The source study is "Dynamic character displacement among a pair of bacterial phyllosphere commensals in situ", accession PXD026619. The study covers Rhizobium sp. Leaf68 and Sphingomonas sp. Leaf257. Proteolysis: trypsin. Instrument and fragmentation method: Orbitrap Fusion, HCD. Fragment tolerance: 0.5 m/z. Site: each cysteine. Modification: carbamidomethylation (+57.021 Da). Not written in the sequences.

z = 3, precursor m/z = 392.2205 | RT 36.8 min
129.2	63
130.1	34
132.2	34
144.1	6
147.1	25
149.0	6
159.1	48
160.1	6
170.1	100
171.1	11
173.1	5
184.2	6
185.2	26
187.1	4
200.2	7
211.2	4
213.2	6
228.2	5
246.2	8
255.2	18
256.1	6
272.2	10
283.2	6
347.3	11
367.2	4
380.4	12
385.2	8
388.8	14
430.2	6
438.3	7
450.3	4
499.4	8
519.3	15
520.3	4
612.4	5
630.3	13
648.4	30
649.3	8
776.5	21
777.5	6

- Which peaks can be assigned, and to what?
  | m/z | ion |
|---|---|
| 129.2 | y(1)-H2O |
| 159.1 | imm. W |
| 648.4 | y(6) |
| 147.1 | y(1) |
| 776.5 | y(7) |
| 519.3 | y(5) |
| 388.8 | y(7)++ |
| 630.3 | y(6)-H2O |
| 347.3 | y(3) |
| 272.2 | a(2) |
| 649.3 | y(6) M+1 |
| 499.4 | a(4) |
| 246.2 | y(2) |
| 438.3 | y(8)++ |
| 777.5 | y(7) M+1 |
| 228.2 | y(2)-H2O |
| 520.3 | y(5) M+1 |

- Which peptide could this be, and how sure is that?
  1. WLVKEGDTVK (confidence 99%)

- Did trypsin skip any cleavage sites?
  Cleavage did not occur after K4; the total is 1.